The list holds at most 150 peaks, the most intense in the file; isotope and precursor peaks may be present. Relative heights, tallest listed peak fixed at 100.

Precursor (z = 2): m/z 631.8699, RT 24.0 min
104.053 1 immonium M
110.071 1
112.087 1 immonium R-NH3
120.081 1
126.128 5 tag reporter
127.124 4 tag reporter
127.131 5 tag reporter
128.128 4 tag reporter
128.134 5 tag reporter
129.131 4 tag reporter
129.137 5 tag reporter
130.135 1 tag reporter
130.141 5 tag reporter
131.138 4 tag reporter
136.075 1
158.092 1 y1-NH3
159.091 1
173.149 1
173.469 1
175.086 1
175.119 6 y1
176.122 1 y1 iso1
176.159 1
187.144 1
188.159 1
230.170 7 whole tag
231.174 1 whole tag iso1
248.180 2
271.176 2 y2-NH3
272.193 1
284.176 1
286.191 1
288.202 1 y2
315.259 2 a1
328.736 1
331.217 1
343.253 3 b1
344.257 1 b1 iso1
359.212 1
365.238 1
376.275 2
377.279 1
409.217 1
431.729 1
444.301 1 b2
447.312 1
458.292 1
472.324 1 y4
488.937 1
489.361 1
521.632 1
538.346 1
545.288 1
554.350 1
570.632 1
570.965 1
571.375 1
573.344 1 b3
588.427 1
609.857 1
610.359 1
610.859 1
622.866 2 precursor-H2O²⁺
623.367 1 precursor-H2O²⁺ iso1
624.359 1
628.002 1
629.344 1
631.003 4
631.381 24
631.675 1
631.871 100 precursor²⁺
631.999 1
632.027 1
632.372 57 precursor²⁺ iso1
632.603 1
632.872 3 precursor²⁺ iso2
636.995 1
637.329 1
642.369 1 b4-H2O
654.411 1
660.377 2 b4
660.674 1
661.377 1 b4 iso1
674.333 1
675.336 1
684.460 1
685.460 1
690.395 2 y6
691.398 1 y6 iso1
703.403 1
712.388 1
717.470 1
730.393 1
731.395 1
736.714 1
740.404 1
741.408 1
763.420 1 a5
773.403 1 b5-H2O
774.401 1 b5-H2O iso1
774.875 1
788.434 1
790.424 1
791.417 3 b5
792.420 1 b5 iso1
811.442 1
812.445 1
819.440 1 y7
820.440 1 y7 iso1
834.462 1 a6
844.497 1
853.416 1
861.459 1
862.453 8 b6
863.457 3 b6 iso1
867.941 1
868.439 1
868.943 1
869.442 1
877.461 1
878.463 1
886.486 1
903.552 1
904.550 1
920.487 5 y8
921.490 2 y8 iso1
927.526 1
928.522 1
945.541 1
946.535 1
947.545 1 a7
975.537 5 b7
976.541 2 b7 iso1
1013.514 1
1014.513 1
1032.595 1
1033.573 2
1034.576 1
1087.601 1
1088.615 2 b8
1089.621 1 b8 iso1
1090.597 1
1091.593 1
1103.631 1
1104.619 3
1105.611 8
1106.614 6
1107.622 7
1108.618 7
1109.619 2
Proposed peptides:
1) (tmt)-LTQ(deam)SMAIIR 99%
Mods: a TMT 6/10/11-plex tag on the N-terminus and deamidation on Q3; Chemical formula: C52[13C]4H100N13[15N]O16S; Explained intensity: 70%; Cleavages seen: 8 of 8; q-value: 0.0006

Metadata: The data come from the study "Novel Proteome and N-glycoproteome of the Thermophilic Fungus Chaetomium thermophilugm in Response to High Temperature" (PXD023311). The sample was prepared from Thermochaetoides thermophila. Conditions of this sample: strain: CGMCC 3.17990; material: mycelium; medium: CCM medium; time: 3 days growth; temperature: 30, 50 and 55 °C mixed in one TMT set; fraction: 15. Protease: trypsin. MS/MS on Q Exactive Plus, fragmentation by HCD.